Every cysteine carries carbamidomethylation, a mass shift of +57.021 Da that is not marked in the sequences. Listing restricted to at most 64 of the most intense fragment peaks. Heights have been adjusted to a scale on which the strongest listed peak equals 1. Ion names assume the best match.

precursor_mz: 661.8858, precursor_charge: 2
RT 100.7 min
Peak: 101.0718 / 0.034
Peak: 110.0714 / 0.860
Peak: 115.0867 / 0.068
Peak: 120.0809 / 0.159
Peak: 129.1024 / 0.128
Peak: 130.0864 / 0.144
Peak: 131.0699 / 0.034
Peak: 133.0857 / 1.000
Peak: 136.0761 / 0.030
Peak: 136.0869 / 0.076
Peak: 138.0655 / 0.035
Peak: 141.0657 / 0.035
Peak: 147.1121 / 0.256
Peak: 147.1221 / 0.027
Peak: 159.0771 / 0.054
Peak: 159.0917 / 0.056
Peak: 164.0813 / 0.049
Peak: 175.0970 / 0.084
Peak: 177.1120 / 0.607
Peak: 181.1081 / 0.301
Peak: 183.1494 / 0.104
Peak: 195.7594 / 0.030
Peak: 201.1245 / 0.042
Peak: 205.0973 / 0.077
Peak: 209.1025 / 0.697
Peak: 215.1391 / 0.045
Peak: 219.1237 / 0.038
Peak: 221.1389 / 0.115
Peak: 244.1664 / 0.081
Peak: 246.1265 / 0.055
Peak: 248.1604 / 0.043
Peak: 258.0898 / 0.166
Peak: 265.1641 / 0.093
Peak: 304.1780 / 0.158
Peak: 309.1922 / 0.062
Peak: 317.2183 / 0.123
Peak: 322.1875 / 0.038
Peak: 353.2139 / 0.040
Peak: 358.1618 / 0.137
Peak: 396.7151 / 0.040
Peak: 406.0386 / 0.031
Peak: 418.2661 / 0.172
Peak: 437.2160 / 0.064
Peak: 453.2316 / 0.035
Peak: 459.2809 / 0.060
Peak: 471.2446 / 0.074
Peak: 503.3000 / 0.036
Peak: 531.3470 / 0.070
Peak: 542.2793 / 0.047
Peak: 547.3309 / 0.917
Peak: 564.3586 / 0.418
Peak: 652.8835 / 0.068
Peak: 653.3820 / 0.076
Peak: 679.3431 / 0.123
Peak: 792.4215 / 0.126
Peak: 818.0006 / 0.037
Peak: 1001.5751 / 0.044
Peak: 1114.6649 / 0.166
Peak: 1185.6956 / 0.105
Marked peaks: y1 = 147.1121; y3 = 317.2183; y4 = 418.2661; y5 = 531.3470; y9 = 1001.5751; y10 = 1114.6649; y11 = 1185.6956; b2 = 209.1025; b3 = 322.1875; b4 = 437.2160; b6 = 679.3431; b7 = 792.4215; b7^2 = 396.7151; y1-H2O = 129.1024; y1-NH3 = 130.0864; b3-H2O = 304.1780; a2 = 181.1081; precursor-H2O^2 = 652.8835; precursor-NH3^2 = 653.3820; int TG-H2O = 141.0657; int TG = 159.0771; int IT = 215.1391; int LDE = 358.1618; int LDEL = 471.2446; immonium H = 110.0714
Peptide candidates:
1) HALDELIITGIK (prob. 0.99)
Modifications: none
Molecular formula: C60H103N15O18
Calculated monoisotopic mass: 1321.7606 Da
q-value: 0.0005
Measured neutral mass: 1321.757 Da

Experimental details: Protein cleavage by trypsin. Mass spectrometer Q Exactive, fragmentation HCD.